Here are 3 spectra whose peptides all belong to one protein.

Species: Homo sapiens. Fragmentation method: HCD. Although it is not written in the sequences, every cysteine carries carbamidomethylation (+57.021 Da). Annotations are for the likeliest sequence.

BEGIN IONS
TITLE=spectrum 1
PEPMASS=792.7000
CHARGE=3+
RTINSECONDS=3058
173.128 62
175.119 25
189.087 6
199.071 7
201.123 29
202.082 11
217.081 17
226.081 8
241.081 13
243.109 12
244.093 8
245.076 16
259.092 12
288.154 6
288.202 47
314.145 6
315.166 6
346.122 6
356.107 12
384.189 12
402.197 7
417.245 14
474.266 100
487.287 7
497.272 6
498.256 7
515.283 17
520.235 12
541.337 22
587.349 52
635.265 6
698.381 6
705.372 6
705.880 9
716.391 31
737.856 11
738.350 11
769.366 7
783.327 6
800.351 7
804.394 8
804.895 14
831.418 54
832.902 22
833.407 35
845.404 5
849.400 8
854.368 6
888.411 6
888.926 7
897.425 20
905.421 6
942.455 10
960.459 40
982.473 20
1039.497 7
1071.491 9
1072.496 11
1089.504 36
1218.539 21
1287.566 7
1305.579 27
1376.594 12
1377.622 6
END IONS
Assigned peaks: 175.12 y1, 288.20 y2, 417.25 y3, 474.27 y4, 587.35 y5, 716.39 y6, 831.42 y7, 960.46 y8, 1089.50 y9, 1218.54 y10, 1305.58 y11, 201.12 b2, 288.15 b3, 402.20 b4, 515.28 b5, 1071.49 b10, 1287.57 b12, 698.38 y6-H2O, 942.46 y8-H2O, 384.19 b4-H2O, 497.27 b5-H2O, 498.26 b5-NH3, 173.13 a2, 487.29 a5, 189.09 int SE-CO, 199.07 int SE-H2O, 202.08 int SN, 217.08 int SE, 226.08 int NE-H2O, 241.08 int EE-H2O, 243.11 int NQ, 244.09 int NE, 245.08 int ED, 259.09 int EE, 314.15 int NQA, 315.17 int ISN, 346.12 int SEE, 1072.50 b10+i
Rank 1: SISNLNENQASEEEDELGELR, firm, 99%

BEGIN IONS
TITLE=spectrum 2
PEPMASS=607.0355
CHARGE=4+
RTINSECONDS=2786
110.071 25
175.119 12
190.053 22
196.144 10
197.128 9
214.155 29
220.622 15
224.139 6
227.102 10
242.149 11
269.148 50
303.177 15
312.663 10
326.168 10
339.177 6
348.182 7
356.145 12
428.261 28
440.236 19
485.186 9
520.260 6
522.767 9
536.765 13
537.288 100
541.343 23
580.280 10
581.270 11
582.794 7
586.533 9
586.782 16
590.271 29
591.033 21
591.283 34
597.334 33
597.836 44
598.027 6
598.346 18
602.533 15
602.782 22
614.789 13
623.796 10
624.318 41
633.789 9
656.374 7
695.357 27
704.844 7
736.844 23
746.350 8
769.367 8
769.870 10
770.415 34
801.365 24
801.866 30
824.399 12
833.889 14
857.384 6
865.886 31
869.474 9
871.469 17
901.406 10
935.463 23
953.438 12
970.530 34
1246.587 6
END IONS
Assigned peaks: 175.12 y1, 303.18 y2, 440.24 y3, 220.62 y3²⁺, 537.29 y4, 269.15 y4²⁺, 624.32 y5, 312.66 y5²⁺, 695.36 y6, 348.18 y6²⁺, 824.40 y7, 953.44 y8, 590.27 y10²⁺, 633.79 y11²⁺, 190.05 b1, 935.46 b7, 536.77 b8²⁺, 580.28 b9²⁺, 1246.59 b10, 623.80 b10²⁺, 736.84 b12²⁺, 801.37 b13²⁺, 865.89 b14²⁺, 901.41 b15²⁺, 520.26 y4-NH3, 339.18 y6-H2O²⁺, 581.27 y10-H2O²⁺, 871.47 b7-CH4SO, 614.79 b10-H2O²⁺, 591.03 prec-CH4SO⁴⁺, 602.53 prec-H2O⁴⁺, 602.78 prec-NH3⁴⁺, 227.10 int PE, 356.15 int PEE, 485.19 int PEEE, 110.07 Imm-H, 591.28 prec-CH4SO⁴⁺+i, 801.87 b13²⁺+i
Rank 1: [+42.0106]-M[+15.9949]LFRLSEHSSPEEEASPHQR, firm, 99%

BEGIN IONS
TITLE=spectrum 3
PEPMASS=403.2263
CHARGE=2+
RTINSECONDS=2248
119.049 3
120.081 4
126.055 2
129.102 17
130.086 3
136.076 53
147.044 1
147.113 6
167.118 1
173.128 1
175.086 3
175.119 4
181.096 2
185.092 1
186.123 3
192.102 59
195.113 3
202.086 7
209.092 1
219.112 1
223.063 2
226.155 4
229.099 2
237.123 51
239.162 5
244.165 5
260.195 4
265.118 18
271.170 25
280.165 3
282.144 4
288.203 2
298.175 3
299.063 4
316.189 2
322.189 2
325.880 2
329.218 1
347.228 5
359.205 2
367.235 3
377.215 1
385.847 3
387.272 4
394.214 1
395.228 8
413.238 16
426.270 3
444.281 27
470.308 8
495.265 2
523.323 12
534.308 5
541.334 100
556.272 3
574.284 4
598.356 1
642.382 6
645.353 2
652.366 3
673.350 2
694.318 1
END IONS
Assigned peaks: 147.11 y1, 260.20 y2, 347.23 y3, 444.28 y4, 541.33 y5, 271.17 y5²⁺, 642.38 y6, 265.12 b2, 129.10 y1-H2O, 130.09 y1-NH3, 329.22 y3-H2O, 426.27 y4-H2O, 523.32 y5-H2O, 237.12 a2, 167.12 int PP-CO, 185.09 int PS, 195.11 int PP, 280.17 int PSL-H2O, 282.14 int PPS, 298.18 int PSL, 395.23 int PPSL, 136.08 Imm-Y
Rank 1: YTPPSLK, firm, 99%

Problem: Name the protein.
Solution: Protein phosphatase 1 regulatory subunit 1B (PPP1R1B, Q9UD71).

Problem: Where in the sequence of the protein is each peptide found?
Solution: MLFRLSEHSSPEEEASPHQR (37-56), YTPPSLK (74-80), SISNLNENQASEEEDELGELR (92-112).

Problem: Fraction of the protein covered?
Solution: The sequence coverage is 48 of 204 residues, equal to 24%.